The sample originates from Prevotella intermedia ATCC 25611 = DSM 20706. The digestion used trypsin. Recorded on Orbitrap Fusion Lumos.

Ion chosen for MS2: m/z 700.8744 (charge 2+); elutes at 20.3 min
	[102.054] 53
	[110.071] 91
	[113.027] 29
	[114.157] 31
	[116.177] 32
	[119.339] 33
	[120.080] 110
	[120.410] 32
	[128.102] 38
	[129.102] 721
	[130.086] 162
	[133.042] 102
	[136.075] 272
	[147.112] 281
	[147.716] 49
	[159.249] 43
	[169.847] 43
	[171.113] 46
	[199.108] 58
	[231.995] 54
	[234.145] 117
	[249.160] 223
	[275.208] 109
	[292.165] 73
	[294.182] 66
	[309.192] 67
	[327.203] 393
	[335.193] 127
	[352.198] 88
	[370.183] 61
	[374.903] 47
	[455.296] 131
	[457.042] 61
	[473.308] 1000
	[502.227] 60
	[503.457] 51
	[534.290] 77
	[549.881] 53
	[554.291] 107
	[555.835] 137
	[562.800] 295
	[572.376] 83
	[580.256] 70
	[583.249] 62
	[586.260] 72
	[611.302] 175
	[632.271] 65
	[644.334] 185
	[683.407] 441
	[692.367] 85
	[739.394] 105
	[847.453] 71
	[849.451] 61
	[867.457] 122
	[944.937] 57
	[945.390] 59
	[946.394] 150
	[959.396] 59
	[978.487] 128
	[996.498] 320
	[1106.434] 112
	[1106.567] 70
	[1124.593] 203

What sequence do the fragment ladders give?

The precursor at m/z 700.8744, charge 2+, has a neutral mass of 1399.734 Da.

y series | from C-terminus | start H2O + H+ (19.018):
y1 147.112: +128.094 = K
y2 234.145: +87.033 = S
y3 335.193: +101.048 = T
y5 611.302: +276.109 = maybe E + F; order not shown
y6 739.394: +128.092 = K
y7 867.457: +128.063 = Q
y8 996.498: +129.041 = E
y9 1124.593: +128.095 = K
Whole peptide (MH+) minus the last y ion: 276.15 = maybe L/I + Y; order not shown

That gives [276.15]KEQK[276.109]TSK; these steps do not settle the rest.

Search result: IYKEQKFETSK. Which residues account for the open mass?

276.15 Da is IY, whose residues add up to 276.147.
276.109 Da is FE, whose residues add up to 276.111.
Whole peptide: calculated 1399.735 Da, measured 1399.734.

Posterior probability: 0.99
Fragment assignments:
147.11 y1
234.15 y2
335.19 y3
611.30 y5
739.39 y6
867.46 y7
996.50 y8
1124.59 y9
562.80 y9++
644.33 y10++
534.29 b4
129.10 y1-H2O
130.09 y1-NH3
849.45 y7-H2O
978.49 y8-H2O
554.29 y9-NH3++
249.16 a2
692.37 prec-NH3++
102.05 imm E
120.08 imm F
136.08 imm Y